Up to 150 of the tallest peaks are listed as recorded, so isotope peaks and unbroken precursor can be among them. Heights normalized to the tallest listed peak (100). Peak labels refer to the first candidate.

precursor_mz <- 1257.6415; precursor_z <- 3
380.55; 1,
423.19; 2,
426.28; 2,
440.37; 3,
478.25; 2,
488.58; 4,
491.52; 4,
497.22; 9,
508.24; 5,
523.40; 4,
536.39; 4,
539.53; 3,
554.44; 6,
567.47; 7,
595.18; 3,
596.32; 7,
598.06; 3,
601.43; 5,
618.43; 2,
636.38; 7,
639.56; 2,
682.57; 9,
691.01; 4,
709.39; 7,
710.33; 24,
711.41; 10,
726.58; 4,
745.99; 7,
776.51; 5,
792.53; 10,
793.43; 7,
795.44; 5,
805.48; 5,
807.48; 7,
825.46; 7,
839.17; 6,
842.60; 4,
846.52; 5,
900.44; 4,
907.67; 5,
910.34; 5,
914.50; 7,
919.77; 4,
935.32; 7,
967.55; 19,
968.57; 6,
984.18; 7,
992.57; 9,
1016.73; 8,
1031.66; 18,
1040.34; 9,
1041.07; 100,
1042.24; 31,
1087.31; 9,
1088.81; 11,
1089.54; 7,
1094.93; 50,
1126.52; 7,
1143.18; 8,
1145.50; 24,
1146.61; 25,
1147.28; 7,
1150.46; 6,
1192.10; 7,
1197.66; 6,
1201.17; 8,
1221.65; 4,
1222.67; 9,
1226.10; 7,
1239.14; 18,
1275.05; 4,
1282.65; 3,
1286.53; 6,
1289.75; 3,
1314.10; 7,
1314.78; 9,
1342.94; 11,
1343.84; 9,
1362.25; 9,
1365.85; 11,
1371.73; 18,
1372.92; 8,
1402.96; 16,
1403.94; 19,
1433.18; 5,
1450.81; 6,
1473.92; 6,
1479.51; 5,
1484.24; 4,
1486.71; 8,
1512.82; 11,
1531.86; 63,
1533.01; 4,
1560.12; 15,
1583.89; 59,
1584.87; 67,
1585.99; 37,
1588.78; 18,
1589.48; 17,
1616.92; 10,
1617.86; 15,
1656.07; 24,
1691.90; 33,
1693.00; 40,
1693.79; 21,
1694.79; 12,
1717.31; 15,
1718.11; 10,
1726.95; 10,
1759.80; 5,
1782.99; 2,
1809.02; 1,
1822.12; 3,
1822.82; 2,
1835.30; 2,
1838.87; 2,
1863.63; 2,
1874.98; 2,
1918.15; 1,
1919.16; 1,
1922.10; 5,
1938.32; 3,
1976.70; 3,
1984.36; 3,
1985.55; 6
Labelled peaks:
y5	601.43
y9	1031.66
y10 +G	1088.81
y11 +G	1145.50
y13 +LL	1371.73
y15 +PD	1583.89
y15(2+)	792.53
y29(2+)	1588.78
b5	596.32
b6 +N	710.33
b7 +P	807.48
b8 +C[Carbamidomethyl]	967.55
b13	1531.86
b14 +C[Carbamidomethyl]	1691.90
b14(2+)	846.52
b19(2+)	1094.93
b20(2+) +P	1143.18
y26(2+) or b12	1402.96
b6 iso1	711.41
b8 iso1	968.57
y13 iso1	1372.92
b13 iso1	1533.01
y15 iso1	1584.87
b14 iso1	1693.00
Candidates, best first:
1) [Carbamidomethyl]-VPITQNPC[Carbamidomethyl]PPLKEC[Carbamidomethyl]PPC[Carbamidomethyl]AAPDLLGGPSVFIFPPK - 75%
2) other - 25%

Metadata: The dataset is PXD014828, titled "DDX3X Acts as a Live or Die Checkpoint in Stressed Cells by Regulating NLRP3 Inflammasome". The sample is from Mus musculus. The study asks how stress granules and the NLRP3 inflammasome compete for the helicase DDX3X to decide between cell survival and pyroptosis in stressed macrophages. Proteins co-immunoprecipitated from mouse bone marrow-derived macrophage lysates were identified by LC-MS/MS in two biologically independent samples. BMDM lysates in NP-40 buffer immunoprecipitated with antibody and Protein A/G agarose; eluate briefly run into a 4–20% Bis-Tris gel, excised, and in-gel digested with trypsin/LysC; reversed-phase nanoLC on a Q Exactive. The protein sample was treated with trypsin for digestion. MS used: Q Exactive. Fragment tolerance: 0.5 m/z.